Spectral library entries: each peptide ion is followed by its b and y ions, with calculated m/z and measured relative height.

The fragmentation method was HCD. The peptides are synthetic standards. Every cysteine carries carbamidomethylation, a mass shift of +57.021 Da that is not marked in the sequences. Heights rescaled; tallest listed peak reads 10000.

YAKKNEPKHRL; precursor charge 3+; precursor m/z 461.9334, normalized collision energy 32
235.108|1278 [b2]
325.708|3276 [y5++]
425.262|3723 [y3]
511.299|6104 [y8++]
553.357|2095 [y4]
575.346|10000 [y9++]
610.865|7095 [y10++]
650.410|3975 [y5]
734.383|1724 [b6]
779.452|1464 [y6]
893.495|3093 [y7]

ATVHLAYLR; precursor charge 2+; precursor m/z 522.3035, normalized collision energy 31
173.092|595 [b2]
175.119|669 [y1]
288.203|199 [y2]
386.727|5659 [y6++]
409.219|1081 [b4]
435.248|16 [b8++]
436.261|1276 [y7++]
451.266|676 [y3]
486.785|624 [y8++]
522.303|10000 [y4]
593.341|267 [b6]
635.388|5068 [y5]
756.404|222 [b7]
772.446|3225 [y6]
869.488|59 [b8]
871.515|870 [y7]
972.562|61 [y8]

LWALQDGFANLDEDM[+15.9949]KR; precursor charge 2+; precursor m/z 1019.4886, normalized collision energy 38
175.119|3198 [y1]
300.171|10000 [b2]
303.214|789 [y2]
371.208|7568 [b3]
450.249|1421 [y3]
565.276|343 [y4]
656.304|236 [y11++]
694.319|1512 [y5]
713.817|220 [y12++]
809.346|1027 [y6]
922.430|398 [y7]
1036.473|1100 [y8]
1107.510|1356 [y9]
1311.600|812 [y11]
1426.627|734 [y12]

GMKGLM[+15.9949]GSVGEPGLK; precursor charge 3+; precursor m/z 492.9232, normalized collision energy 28
147.113|1893 [y1]
159.113|695 [y3++]
189.069|499 [b2]
207.639|184 [y4++]
260.197|379 [y2]
317.164|172 [b3]
317.656|628 [b6++]
346.167|147 [b7++]
350.205|716 [y7++]
374.186|140 [b4]
389.683|922 [b8++]
393.721|140 [y8++]
414.271|4607 [y4]
543.314|588 [y5]
600.335|10000 [y6]
634.305|1107 [b6]
644.850|1904 [y13++]
691.327|574 [b7]
699.404|3755 [y7]
710.370|375 [y14++]
778.359|1056 [b8]
786.436|486 [y8]
843.457|1665 [y9]

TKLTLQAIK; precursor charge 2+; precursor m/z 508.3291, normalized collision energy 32
147.113|1335 [y1]
230.150|3667 [b2]
260.197|584 [y2]
279.186|15 [b5++]
331.234|1067 [y3]
343.234|1571 [b3]
378.734|85 [b7++]
393.758|26 [y7++]
444.282|227 [b4]
457.805|1669 [y8++]
459.293|795 [y4]
557.366|160 [b5]
572.377|1161 [y5]
673.424|4641 [y6]
685.424|161 [b6]
756.461|531 [b7]
786.508|10000 [y7]
869.545|218 [b8]
914.603|121 [y8]

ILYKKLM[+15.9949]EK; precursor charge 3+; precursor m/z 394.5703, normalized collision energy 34
147.113|2059 [y1]
227.175|1026 [b2]
276.155|1322 [y2]
332.689|281 [y5++]
396.736|3948 [y6++]
423.191|2817 [y3]
478.268|5288 [y7++]
534.810|3262 [y8++]
536.275|5664 [y4]
664.370|10000 [y5]
792.465|4558 [y6]
955.528|980 [y7]

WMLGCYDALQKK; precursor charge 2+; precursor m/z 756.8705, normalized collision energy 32
147.113|3525 [y1]
275.208|1356 [y2]
318.127|7896 [b2]
403.266|1730 [y3]
431.211|899 [b3]
516.350|2070 [y4]
541.769|1648 [y9++]
587.388|3076 [y5]
598.311|4014 [y10++]
663.831|2240 [y11++]
702.414|1171 [y6]
865.478|2419 [y7]
1025.508|2837 [y8]
1082.530|10000 [y9]
1195.614|8926 [y10]
1326.654|2292 [y11]

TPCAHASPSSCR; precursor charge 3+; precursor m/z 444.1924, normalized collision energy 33
175.119|1140 [y1]
199.108|717 [b2]
284.121|2435 [b5++]
303.637|6191 [y5++]
319.639|568 [b6++]
335.150|480 [y2]
347.153|380 [y6++]
363.155|385 [b7++]
422.182|1256 [y3]
451.201|1803 [y8++]
486.719|822 [y9++]
509.214|4575 [y4]
566.735|2676 [y10++]
567.234|2474 [b5]
606.266|10000 [y5]
615.261|3999 [y11++]
693.298|3657 [y6]
764.336|3269 [y7]
901.394|717 [y8]
972.432|399 [y9]

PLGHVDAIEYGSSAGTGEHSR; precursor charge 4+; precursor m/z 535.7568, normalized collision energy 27
175.119|349 [y1]
200.109|194 [y3++]
211.144|302 [b2]
252.650|190 [b5++]
262.151|629 [y2]
268.166|161 [b3]
293.141|204 [y5++]
310.164|2241 [b6++]
343.664|377 [y6++]
345.682|4944 [b7++]
372.175|1400 [y7++]
399.210|820 [y3]
402.224|1700 [b8++]
403.515|1975 [y12+++]
405.224|704 [b4]
407.694|1447 [y8++]
451.210|2964 [y9++]
466.745|4331 [b9++]
484.223|259 [y14+++]
494.726|3213 [y10++]
504.293|511 [b5]
523.237|10000 [y11++]
528.253|597 [y4]
548.277|840 [b10++]
576.788|394 [b11++]
585.274|1967 [y5]
604.768|7368 [y12++]
619.320|700 [b6]
620.304|639 [b12++]
643.961|336 [y19+++]
669.289|3835 [y13++]
681.656|205 [y20+++]
686.322|994 [y6]
690.357|5132 [b7]
725.831|305 [y14++]
743.343|3096 [y7]
761.350|383 [y15++]
803.441|2502 [b8]
814.380|945 [y8]
818.864|266 [y16++]
901.412|734 [y9]
932.484|2874 [b9]
988.444|260 [y10]
1045.466|352 [y11]

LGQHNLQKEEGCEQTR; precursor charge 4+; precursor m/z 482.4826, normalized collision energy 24
171.113|646 [b2]
175.119|605 [y1]
275.640|168 [b5++]
276.167|2196 [y2]
347.153|447 [y5++]
396.212|196 [b7++]
404.225|3586 [y3]
465.554|714 [b12+++]
508.568|524 [b13+++]
533.268|2854 [y4]
543.586|875 [y13+++]
550.273|428 [b5]
551.255|322 [b14+++]
586.273|600 [y14+++]
589.302|555 [b10++]
605.280|10000 [y15+++]
617.812|1378 [b11++]
632.783|842 [y10++]
663.357|230 [b6]
689.325|651 [y11++]
693.298|381 [y5]
697.828|1619 [b12++]
746.346|399 [y12++]
750.320|233 [y6]
762.349|700 [b13++]
791.416|387 [b7]
814.876|276 [y13++]

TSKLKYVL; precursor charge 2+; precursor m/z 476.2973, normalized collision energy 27
132.102|3369 [y1]
189.087|2445 [b2]
231.170|2080 [y2]
317.182|727 [b3]
361.216|916 [b6++]
382.257|3811 [y6++]
394.234|462 [y3]
410.750|10000 [b7++]
425.773|3059 [y7++]
430.266|1531 [b4]
522.329|1338 [y4]
558.361|1417 [b5]
635.413|2925 [y5]
721.424|2261 [b6]
763.508|2957 [y6]
820.493|2484 [b7]
850.540|609 [y7]